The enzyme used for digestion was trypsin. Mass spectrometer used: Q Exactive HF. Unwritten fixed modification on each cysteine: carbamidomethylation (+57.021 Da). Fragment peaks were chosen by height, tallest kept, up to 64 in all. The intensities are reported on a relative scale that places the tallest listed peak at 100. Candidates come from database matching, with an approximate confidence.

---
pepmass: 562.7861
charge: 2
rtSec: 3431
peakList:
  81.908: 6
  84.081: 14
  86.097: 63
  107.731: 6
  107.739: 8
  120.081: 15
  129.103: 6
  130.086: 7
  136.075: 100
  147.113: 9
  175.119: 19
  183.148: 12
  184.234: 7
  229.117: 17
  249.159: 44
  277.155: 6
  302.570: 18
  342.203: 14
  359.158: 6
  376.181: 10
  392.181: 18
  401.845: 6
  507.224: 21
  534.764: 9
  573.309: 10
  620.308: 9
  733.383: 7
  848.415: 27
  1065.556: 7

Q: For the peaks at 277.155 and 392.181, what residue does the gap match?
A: The peaks are 115.026 apart, matching aspartate (D) with residue mass 115.027.

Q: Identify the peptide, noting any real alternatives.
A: YLDLIMNDK
Certainty: near certain

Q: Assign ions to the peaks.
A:
ion	m/z
imm. K-NH3	84.081
imm. L/I	86.097
y1-H2O	129.103
y1-NH3	130.086
imm. Y	136.075
y1	147.113
internal-LD	229.117
a2	249.159
b2	277.155
internal-LDL	342.203
y3-NH3	359.158
y3	376.181
b3	392.181
y4	507.224
y5	620.308
y6	733.383
y7	848.415

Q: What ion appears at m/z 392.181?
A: The signal at m/z 392.181 is annotated b3: the first 3 residues (YLD), charge 1+.

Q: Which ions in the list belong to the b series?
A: b2 and b3.

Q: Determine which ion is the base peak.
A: m/z 136.075 corresponds to imm. Y, i.e. the immonium ion of tyrosine.